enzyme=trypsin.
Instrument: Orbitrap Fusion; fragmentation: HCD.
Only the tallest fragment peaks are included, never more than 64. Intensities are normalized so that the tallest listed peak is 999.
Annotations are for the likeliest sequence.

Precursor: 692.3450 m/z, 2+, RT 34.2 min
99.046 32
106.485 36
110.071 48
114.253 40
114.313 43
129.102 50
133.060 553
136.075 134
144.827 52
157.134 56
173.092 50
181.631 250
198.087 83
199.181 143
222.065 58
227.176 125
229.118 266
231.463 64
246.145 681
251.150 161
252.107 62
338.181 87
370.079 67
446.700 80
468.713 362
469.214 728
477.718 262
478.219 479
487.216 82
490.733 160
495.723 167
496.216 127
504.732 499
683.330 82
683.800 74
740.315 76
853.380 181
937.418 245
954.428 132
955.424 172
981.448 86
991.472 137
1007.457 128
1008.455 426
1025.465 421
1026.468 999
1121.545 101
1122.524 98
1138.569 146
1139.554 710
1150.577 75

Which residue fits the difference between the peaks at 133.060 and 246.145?
The two peaks differ by 113.085; this matches leucine or isoleucine (L/I), residue mass 113.084.

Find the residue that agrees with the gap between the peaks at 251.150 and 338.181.
It works out to 87.031, which fits serine (S) (residue mass 87.032).

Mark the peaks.
133.060: y(1) +N
246.145: y(2) +L
251.150: b(2) +IH
338.181: b(3) +S
853.380: b(8)
954.428: b(9) +T
477.718: b(9)^2
1025.465: b(10) +A
229.118: y(2)-NH3
468.713: b(9)-H2O^2
1007.457: b(10)-H2O
173.092: internal TA
199.181: internal IL-CO
227.176: internal IL
110.071: immonium H

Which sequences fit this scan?
1. IHSENTGNTAILN: 99%

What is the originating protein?
Large ribosomal subunit protein uL10y (RPP0B, Q42112), residues 67 to 79 (other genes whose proteins hold it: 1).